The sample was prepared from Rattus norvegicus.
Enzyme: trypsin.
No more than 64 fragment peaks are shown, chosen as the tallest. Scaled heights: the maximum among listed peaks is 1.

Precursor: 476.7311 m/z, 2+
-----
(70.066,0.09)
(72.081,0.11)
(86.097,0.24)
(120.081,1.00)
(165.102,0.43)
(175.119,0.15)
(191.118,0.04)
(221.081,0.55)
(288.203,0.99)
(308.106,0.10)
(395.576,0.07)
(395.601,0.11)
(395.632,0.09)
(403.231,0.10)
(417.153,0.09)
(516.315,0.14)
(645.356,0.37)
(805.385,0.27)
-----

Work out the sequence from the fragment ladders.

At charge 2+, a precursor m/z of 476.7311 gives a neutral mass of 951.448 Da.

y-ion series, C-terminus onward, starting at 19.018 (water plus a proton):
y1 175.119: +156.101 = R
y2 288.203: +113.084 = L/I
y3 403.231: +115.028 = D
y4 516.315: +113.084 = L/I
y5 645.356: +129.041 = E
y6 805.385: +160.029 = C(+57.02)
From the last y ion to the whole peptide (MH+): 147.07 = F

The peptide in the match is FC[Carbamidomethyl]EIDIR, at 951.448 Da by calculation. The mass differences alone cannot distinguish L from I.

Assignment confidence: high
Assigned peaks: y_1 175.119, y_2 288.203, y_3 403.231, y_4 516.315, y_5 645.356, y_6 805.385, b_2 308.106, immonium L/I 86.097, immonium F 120.081